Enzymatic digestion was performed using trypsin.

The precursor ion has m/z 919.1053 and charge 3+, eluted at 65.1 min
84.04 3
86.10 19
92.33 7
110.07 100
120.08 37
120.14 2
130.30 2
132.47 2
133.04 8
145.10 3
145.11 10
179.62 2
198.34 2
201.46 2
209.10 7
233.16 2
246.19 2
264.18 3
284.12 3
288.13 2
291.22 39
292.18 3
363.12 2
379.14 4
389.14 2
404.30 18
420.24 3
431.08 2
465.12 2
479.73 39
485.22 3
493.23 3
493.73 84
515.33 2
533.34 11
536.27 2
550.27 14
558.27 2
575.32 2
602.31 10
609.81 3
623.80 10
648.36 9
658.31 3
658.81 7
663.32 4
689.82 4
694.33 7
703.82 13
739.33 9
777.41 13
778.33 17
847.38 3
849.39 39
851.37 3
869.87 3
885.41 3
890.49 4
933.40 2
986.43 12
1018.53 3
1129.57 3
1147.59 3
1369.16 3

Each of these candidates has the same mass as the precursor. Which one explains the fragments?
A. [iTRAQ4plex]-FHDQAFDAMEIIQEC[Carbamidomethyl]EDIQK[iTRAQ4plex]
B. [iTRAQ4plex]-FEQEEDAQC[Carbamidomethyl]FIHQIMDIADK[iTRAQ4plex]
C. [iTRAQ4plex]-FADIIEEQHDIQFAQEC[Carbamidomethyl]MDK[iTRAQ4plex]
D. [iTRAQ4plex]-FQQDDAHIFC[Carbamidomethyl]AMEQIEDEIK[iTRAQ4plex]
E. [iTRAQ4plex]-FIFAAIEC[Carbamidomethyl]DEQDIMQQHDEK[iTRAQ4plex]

Choose D, [iTRAQ4plex]-FQQDDAHIFC[Carbamidomethyl]AMEQIEDEIK[iTRAQ4plex].

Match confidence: confident
Peak annotations:
84.04  E-H2O immonium
86.10  L/I immonium
110.07  H immonium
120.08  F immonium
133.04  C(cam) immonium
209.10  int(AH)
264.18  a1
291.22  y1
292.18  b1
363.12  int(C[Carbamidomethyl]AM)
379.14  int(FC[Carbamidomethyl]A)
404.30  y2
420.24  b2
485.22  b7-NH3^2
493.73  b7^2
515.33  y3-H2O
533.34  y3
550.27  b8^2
623.80  b9^2
648.36  y4
663.32  b4
703.82  b10^2
739.33  b11^2
777.41  y5
849.39  b6
885.41  y13^2
890.49  y6
933.40  b14^2
986.43  b7
1129.57  y8-H2O
1147.59  y8